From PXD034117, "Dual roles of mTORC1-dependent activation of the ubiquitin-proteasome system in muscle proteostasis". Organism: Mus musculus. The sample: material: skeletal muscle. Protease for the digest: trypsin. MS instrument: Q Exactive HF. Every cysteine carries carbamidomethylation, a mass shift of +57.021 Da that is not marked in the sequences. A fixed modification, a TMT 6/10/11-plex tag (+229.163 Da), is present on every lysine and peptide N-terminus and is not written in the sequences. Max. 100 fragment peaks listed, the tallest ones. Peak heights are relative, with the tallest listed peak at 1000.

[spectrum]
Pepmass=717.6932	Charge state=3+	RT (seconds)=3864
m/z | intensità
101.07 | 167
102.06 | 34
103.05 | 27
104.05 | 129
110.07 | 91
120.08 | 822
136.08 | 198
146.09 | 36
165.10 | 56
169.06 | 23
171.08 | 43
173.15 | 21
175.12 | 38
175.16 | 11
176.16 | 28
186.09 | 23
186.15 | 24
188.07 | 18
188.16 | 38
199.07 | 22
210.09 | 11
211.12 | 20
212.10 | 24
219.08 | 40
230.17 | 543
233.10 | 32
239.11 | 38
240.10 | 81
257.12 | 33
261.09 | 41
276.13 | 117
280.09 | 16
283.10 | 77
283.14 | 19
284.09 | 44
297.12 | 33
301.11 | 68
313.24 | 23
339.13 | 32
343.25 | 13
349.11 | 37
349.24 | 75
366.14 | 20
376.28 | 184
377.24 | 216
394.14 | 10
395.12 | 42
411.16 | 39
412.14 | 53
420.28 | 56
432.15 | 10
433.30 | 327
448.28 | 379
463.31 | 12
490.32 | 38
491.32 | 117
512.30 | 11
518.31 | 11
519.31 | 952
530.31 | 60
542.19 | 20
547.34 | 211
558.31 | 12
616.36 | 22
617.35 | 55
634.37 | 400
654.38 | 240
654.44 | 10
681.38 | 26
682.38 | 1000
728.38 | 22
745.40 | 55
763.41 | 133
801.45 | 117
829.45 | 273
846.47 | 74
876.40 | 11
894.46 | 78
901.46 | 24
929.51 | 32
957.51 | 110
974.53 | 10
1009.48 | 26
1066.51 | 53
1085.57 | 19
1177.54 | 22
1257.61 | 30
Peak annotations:
  376.28 y1
  433.30 y2
  547.34 y3
  634.37 y4
  763.41 y5
  894.46 y6
  1009.48 y7
  1066.51 y8
  377.24 b1
  448.28 b2
  519.31 b3
  682.38 b4
  829.45 b5
  957.51 b6
  1085.57 b7
  1257.61 b9
  530.31 y3-NH3
  616.36 y4-H2O
  617.35 y4-NH3
  745.40 y5-H2O
  1177.54 y9-NH3
  349.24 a1
  420.28 a2
  491.32 a3
  654.38 a4
  801.45 a5
  929.51 a6
  186.09 int. QG
  233.10 int. ME-CO
  257.12 int. QQ
  261.09 int. ME
  276.13 int. FQ
  301.11 int. QGD
  432.15 int. QGDM
  101.07 Q immonium
  102.06 E immonium
  104.05 M immonium
  120.08 F immonium
  136.08 Y immonium
  230.17 whole tag
Rank 1: FAAYFQQGDMESNGK
How sure: very high
Next best: none in contention
Formula: C90[13C]8H145N21[15N]2O29S; Monoisotopic mass: 2150.0508 Da; Precursor mass error: +3.2 ppm; Share of listed intensity explained: 84%; Cleavages seen: 14 of 14; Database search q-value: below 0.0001; Taxon: Mus musculus; Neutral mass: 2150.058 Da; Order taken from the database: none